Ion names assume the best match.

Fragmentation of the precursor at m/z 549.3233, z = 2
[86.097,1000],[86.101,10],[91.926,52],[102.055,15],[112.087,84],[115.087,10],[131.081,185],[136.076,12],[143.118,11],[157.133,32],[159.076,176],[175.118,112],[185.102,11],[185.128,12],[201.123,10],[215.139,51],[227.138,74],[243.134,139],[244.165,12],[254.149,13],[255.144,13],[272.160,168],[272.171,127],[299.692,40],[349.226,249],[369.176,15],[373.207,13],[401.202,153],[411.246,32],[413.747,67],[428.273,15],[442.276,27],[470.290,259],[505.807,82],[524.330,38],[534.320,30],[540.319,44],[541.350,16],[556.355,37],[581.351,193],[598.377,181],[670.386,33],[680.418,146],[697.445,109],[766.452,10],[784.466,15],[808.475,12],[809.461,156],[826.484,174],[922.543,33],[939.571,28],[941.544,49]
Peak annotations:
- 86.097: immonium L/I
- 102.055: immonium E
- 112.087: immonium R-NH3
- 131.081: a2
- 157.133: internal AI-CO
- 159.076: b2
- 175.118: y1
- 185.128: internal AI
- 215.139: internal IE-CO
- 243.134: internal IE
- 244.165: a3
- 254.149: b3-H2O
- 255.144: y2-NH3
- 272.160: b3
- 272.171: y2
- 299.692: y5++
- 349.226: y6++
- 373.207: a4
- 401.202: b4
- 411.246: y3-NH3
- 428.273: y3
- 470.290: y8++
- 505.807: y9++
- 524.330: y4-NH3
- 540.319: p-H2O++
- 581.351: y5-NH3
- 598.377: y5
- 680.418: y6-NH3
- 697.445: y6
- 826.484: b8
- 922.543: y8-NH3
- 939.571: y8
Candidate peptides:
* SAIEVGIRPR, probability 0.99
Calculated monoisotopic mass: 1096.6353 Da | Explained intensity: 86% | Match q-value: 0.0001 | Organism: Acetivibrio thermocellus | Neutral mass: 1096.632 Da

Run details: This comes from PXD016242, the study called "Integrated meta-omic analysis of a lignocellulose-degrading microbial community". Sample conditions: organism: SEM1b microbial consortium (Ruminiclostridium thermocellum, Coprothermobacter proteolyticus, Methanothermobacter thermautotrophicus and others); material: cells from culture; medium: spruce cellulose medium; time: 18 h. The peptides result from digestion with trypsin. Mass spectrometer Q Exactive, fragmentation HCD.